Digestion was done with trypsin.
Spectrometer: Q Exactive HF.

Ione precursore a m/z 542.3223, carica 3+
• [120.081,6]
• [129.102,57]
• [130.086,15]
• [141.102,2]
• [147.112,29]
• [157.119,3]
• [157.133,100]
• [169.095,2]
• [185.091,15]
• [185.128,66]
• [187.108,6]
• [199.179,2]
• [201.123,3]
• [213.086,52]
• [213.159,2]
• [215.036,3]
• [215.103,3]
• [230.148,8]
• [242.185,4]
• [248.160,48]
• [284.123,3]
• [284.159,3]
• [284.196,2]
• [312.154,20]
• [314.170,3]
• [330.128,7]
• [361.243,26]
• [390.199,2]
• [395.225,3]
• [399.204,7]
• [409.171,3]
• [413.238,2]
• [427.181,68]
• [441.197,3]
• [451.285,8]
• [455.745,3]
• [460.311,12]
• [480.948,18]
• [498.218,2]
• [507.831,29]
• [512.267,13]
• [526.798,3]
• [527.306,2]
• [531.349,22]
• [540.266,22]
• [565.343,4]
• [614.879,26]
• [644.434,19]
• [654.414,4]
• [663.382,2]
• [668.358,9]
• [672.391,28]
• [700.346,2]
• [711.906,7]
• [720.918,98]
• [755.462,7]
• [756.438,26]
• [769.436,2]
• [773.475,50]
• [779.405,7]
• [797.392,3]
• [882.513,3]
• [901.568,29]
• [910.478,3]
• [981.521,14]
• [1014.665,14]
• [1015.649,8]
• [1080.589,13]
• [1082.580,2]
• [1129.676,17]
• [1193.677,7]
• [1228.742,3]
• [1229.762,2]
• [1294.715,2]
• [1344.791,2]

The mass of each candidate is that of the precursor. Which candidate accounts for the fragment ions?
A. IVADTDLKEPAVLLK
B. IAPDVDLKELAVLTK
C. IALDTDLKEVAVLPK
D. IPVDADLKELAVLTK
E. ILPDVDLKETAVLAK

B fits best. Matches among the b and y ions: 5 for A, 19 for B, 6 for C, 15 for D and 3 for E.

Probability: 99%
Fragment assignments:
  129.102 y1-H2O
  130.086 y1-NH3
  141.102 int AP-CO
  147.112 y1
  157.133 a2
  169.095 int AP
  185.091 int PD-CO
  185.128 b2
  187.108 int DV-CO
  213.086 int PD
  213.159 int VL
  215.103 int DV
  230.148 y2-H2O
  242.185 int LK
  248.160 y2
  284.123 int APD
  284.196 int LAV
  312.154 int PDV
  314.170 int ELA
  330.128 int DVD
  361.243 y3
  413.238 int ELAV
  427.181 int PDVD
  451.285 y8++
  460.311 y4
  480.948 y13+++
  507.831 y9++
  531.349 y5
  540.266 int PDVDL
  565.343 y10++
  614.879 y11++
  644.434 y6
  663.382 y12-H2O++
  668.358 int PDVDLK
  672.391 y12++
  711.906 y13-H2O++
  720.918 y13++
  755.462 y7-H2O
  756.438 y14++
  773.475 y7
  901.568 y8
  981.521 b9
  1129.676 y10
  1228.742 y11